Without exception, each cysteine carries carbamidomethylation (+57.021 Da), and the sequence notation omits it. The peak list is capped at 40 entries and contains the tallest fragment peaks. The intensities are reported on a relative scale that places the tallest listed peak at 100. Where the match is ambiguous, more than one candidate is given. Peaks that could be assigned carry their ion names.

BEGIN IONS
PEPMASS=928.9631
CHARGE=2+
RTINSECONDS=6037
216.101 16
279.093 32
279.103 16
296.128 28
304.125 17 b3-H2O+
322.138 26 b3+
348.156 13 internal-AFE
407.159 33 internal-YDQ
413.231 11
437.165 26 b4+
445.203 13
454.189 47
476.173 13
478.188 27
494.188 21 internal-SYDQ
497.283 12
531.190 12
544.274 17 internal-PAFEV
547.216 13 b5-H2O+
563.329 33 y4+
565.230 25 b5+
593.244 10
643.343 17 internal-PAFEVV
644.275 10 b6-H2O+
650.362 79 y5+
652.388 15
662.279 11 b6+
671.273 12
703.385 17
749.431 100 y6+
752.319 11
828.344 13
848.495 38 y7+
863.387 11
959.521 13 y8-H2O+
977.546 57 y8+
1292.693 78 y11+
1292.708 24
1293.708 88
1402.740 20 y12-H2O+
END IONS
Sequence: ASYDQPAFEVVSQIFR
Match confidence: almost certain
Calculated mass: 1855.9105 Da
Backbone bonds with an ion: 9 of 15
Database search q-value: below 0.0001
Species: Schizosaccharomyces pombe
Precursor neutral mass: 1855.912 Da

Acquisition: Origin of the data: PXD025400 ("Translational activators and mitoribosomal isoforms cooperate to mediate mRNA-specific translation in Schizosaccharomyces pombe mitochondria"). This one is from Schizosaccharomyces pombe 927. Experimental condition: material: mitochondria; extract: anti-cMyc immunoprecipitate. The protease here was trypsin. The instrument in this experiment was timsTOF Pro.